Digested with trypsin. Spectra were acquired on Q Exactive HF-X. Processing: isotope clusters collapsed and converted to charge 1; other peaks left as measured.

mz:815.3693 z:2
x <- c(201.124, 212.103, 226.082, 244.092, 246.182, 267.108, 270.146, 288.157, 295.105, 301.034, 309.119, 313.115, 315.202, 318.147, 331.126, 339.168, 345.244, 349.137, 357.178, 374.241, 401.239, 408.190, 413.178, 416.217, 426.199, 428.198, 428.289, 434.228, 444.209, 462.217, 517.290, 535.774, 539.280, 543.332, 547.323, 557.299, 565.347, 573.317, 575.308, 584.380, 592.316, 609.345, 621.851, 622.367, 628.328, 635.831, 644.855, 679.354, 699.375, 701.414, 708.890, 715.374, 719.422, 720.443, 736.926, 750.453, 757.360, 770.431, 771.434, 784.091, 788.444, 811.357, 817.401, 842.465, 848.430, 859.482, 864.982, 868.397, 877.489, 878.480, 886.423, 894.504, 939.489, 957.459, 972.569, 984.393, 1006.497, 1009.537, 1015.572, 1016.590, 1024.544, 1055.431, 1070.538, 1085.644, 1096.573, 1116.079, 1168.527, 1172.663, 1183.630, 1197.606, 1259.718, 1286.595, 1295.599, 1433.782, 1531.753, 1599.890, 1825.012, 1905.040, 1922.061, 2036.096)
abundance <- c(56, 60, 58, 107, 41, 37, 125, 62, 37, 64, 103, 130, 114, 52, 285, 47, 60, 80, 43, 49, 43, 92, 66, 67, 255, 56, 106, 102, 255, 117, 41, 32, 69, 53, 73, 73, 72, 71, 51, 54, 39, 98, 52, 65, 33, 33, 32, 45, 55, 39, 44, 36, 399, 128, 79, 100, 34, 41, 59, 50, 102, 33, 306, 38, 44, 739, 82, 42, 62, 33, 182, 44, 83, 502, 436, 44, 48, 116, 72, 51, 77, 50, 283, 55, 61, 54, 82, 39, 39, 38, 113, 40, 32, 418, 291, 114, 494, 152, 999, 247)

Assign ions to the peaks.
y2	246.182
y3	413.178
y7	817.401
y8	984.393
y9	1055.431
y10	1168.527
b4	349.137
b5	462.217
b6	575.308
y3-98	315.202
y4-98	428.289
y5-98	565.347
y6-98	622.367
y7-98	719.422
y8-98	886.423
y9-98	957.459
y10-98	1070.538
y10-98^2	535.774
y11-98	1183.630
y11-98^2	592.316
y12-98^2	635.831
y13-98^2	679.354
b3-18	244.092
b4-18	331.126
b5-18	444.209
b6-18	557.299
b7-18	628.328
b8-98	715.374
b11-98	1006.497
b13-98	1286.595
a5	434.228
internal SSL-18	270.146
internal SSL	288.157
internal SSLL	401.239

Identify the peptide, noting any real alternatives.
SSSSLLAS(ph)PGHIS(ph)VK
Confidence in the match: 99%

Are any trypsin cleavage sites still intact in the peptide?
No missed sites.

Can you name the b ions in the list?
b4, b5 and b6.

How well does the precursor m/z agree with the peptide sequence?
The deviation from the calculated m/z of 815.3679 is +1.7 ppm.

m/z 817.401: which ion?
It is y7 at m/z 817.401: the last 7 residues (PGHISVK), charge 1+.